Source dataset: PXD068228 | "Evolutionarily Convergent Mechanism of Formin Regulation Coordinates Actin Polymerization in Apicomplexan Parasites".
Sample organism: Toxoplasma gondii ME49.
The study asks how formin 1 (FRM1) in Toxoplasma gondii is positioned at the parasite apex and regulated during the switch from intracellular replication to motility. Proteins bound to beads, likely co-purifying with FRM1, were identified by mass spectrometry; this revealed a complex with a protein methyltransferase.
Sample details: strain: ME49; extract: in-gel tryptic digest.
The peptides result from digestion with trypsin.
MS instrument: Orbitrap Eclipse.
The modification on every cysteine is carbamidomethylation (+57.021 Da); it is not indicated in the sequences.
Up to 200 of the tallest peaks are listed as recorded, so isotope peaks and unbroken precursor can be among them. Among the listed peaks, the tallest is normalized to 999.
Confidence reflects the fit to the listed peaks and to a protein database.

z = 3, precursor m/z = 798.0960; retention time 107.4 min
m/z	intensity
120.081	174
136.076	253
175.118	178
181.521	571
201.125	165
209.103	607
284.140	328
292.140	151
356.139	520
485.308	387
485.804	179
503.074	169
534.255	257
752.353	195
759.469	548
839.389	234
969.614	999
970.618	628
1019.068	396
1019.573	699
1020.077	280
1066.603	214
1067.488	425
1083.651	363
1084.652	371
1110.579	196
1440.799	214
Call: AHM[+15.9949]PWLSIDLENPLTEILKR (confidence 0.99)
Mods: oxidation on M3
Error: +1.7 ppm
Bond coverage: 10 of 19
Protein match: PDI family protein (TGME49_232410, A0A125YMM3)
Marked peaks:
175.118  y1
201.125  int LS
209.103  b2
284.140  int PW
292.140  b3-CH4SO
356.139  b3
485.308  y8^2+
534.255  b9^2+
752.353  b6
759.469  y6
839.389  b7
969.614  y8
970.618  y8 13C
1019.068  y17^2+
1019.573  y17^2+ 13C
1020.077  y17^2+ 13C2
1067.488  b9
1083.651  y9
1084.652  y9 13C
1440.799  y12